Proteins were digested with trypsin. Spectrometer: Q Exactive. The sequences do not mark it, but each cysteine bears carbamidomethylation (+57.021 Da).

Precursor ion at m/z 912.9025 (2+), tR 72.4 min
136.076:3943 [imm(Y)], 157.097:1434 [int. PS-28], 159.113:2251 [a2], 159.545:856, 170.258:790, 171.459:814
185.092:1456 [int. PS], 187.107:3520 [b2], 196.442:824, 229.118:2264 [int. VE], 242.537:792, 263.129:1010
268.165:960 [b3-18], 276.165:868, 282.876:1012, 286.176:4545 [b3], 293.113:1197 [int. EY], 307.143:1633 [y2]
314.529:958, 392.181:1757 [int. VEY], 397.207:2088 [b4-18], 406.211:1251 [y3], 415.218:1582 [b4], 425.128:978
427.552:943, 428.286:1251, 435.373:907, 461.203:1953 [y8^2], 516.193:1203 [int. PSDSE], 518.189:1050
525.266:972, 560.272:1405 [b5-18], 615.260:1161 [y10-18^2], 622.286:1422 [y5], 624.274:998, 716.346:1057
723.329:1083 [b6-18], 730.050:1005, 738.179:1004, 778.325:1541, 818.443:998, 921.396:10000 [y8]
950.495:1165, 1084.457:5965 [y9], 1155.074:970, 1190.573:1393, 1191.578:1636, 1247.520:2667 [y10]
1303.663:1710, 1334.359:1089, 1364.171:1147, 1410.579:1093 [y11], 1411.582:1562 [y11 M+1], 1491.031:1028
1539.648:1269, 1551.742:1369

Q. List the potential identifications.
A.
1. SVVEYYYPSDSEVCK (99%)

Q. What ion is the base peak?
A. That peak, m/z 921.396, is y8: the last 8 residues (PSDSEVCK), charge 1+.